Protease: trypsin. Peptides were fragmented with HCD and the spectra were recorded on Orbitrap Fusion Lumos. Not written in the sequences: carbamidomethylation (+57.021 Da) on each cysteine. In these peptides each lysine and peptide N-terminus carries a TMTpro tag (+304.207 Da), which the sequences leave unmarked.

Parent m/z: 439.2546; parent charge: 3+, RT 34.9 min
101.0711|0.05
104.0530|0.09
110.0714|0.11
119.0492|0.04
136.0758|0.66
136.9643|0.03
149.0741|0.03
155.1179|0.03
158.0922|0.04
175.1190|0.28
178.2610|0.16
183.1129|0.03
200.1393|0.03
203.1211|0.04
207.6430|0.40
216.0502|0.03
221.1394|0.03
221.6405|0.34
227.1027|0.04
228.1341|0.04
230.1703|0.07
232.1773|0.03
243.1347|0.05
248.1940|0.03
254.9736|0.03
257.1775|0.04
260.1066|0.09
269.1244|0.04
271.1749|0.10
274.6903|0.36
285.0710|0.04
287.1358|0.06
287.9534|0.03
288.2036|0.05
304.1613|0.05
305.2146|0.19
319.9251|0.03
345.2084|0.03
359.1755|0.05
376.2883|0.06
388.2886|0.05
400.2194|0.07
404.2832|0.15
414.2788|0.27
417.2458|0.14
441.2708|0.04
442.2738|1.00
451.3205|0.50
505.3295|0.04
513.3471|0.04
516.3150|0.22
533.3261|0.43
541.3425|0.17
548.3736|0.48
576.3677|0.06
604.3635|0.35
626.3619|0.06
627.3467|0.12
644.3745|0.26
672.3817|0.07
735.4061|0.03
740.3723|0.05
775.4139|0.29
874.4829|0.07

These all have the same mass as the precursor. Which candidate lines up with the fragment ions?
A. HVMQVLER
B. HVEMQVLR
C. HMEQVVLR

Candidate A: HVMQVLER. The b and y ion matches total 12 for A, 8 for B and 5 for C.

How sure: 99%
Matched peaks: 442.27 is b1 | 221.64 is b1²⁺ | 775.41 is y6 | 175.12 is y1 | 414.28 is a1 | 644.37 is y5 | 516.32 is y4 | 305.21 is cleaved tag | 541.34 is b2 | 417.25 is y3 | 627.35 is y5-NH3 | 110.07 is imm H | 271.17 is b2²⁺ | 104.05 is imm M | 260.11 is MQ internal | 874.48 is y7 | 672.38 is b3 | 400.22 is y3-NH3 | 626.36 is y5-H2O | 287.14 is y2-NH3 | 101.07 is imm Q | 243.13 is LE internal | 304.16 is y2 | 359.18 is VMQ internal | 158.09 is y1-NH3 | 228.13 is QV internal | 513.35 is a2 | 200.14 is QV-CO internal